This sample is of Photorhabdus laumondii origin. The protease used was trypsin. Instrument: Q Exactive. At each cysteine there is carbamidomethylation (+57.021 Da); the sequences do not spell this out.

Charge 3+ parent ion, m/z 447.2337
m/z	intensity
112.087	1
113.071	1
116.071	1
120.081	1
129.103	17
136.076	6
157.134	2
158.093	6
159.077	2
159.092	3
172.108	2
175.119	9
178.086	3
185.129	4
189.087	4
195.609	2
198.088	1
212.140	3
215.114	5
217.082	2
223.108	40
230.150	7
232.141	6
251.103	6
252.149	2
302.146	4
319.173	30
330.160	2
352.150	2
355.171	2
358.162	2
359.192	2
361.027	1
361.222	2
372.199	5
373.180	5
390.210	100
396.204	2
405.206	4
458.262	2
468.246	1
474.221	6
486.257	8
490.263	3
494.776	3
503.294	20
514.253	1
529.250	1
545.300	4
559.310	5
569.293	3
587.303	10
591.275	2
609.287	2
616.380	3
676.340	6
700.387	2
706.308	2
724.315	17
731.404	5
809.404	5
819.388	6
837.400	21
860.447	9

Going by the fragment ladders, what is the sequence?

With m/z 447.2337 and charge 3+, the precursor has a neutral mass of 1338.679 Da.

y ladder from the C-terminus, baseline water + proton = 19.018:
y1 175.119: +156.101 = R
y2 232.141: +57.022 = G
y3 319.173: +87.032 = S
y4 390.210: +71.037 = A
y5 503.294: +113.084 = L/I
y6 616.380: +113.086 = L/I
y7 731.404: +115.024 = D
y8 860.447: +129.043 = E
Last y ion to MH+: 479.24 = a gap that this step does not resolve

The b ions, taken from the N-terminus, build up from a proton (1.007):
b2 251.103: +250.096 = a mass that would fit S + Y
b3 352.150: +101.047 = T
b5 609.287: +257.137 = a mass that would fit E + K, or R + T
b6 724.315: +115.028 = D
b7 837.400: +113.085 = L/I

b 352.150 plus y 860.447 differs from the neutral mass plus two protons by 128.10 = K

So far the sequence reads [250.096 Da]TKEDLLASGR, with masses in place of the unread parts. Any L could be I.

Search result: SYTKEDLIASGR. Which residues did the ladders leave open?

250.096: SY, 250.095 by calculation
The peptide's calculated mass is 1338.678 Da.

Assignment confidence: very high
Assignments:
175.119: y1
232.141: y2
319.173: y3
390.210: y4
195.609: y4(2+)
503.294: y5
252.149: y5(2+)
616.380: y6
731.404: y7
860.447: y8
494.776: y9(2+)
545.300: y10(2+)
251.103: b2
352.150: b3
609.287: b5
724.315: b6
837.400: b7
158.093: y1-NH3
215.114: y2-NH3
302.146: y3-NH3
372.199: y4-H2O
373.180: y4-NH3
591.275: b5-H2O
706.308: b6-H2O
819.388: b7-H2O
223.108: a2
809.404: a7
157.134: int(IA-CO)
159.077: int(AS)
185.129: int(IA)
212.140: int(TK-H2O)
230.150: int(TK)
358.162: int(EDL)
359.192: int(TKE)
474.221: int(TKED)
486.257: int(KEDL)
112.087: imm R-NH3
136.076: imm Y